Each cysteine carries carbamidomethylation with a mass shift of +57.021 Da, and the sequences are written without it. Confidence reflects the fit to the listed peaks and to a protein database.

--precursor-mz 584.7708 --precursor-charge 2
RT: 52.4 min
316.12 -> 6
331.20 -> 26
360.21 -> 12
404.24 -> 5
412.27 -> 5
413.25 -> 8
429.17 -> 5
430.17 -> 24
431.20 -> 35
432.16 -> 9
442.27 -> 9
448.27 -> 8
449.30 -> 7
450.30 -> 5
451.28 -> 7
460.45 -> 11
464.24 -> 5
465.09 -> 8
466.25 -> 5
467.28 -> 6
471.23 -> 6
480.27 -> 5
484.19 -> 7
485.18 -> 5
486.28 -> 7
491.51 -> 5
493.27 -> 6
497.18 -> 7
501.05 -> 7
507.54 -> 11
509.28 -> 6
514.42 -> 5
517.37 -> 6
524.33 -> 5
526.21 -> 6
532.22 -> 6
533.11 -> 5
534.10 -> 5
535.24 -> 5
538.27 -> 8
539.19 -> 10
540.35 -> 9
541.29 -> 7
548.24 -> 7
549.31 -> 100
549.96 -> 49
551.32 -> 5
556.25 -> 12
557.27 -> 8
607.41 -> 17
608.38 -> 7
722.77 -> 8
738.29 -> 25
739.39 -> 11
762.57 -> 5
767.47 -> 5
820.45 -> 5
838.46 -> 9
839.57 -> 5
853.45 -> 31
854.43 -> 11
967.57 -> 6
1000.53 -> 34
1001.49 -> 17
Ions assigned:
| m/z | ion |
|---|---|
| 331.20 | y3 |
| 460.45 | y4 |
| 607.41 | y5 |
| 738.29 | y6 |
| 853.45 | y7 |
| 1000.53 | y8 |
| 549.31 | y9++ |
| 316.12 | b3 |
| 431.20 | b4 |
| 838.46 | b7 |
| 442.27 | y4-H2O |
| 413.25 | b4-H2O |
| 820.45 | b7-H2O |
| 432.16 | b4 isotope |
| 608.38 | y5 isotope |
| 739.39 | y6 isotope |
| 839.57 | b7 isotope |
| 854.43 | y7 isotope |
| 1001.49 | y8 isotope |
Best hit: APFDMFEPSK [confident, 99%]
Modified residues: none
Molecular formula: C54H77N11O16S
Monoisotopic mass: 1167.5270 Da
Mass error: +0.0 ppm
Backbone bonds with an ion: 7 of 9
Residues the ladder does not order: P8-K10

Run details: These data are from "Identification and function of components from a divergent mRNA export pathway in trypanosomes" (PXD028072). Sampled organism(s): Trypanosoma cruzi Dm28c. Sample details: strain: Dm28c; genotype: wild type. Cleaved with trypsin. Instrument = LTQ Orbitrap XL ETD. Fragment masses are of low resolution, good to about 0.5 m/z.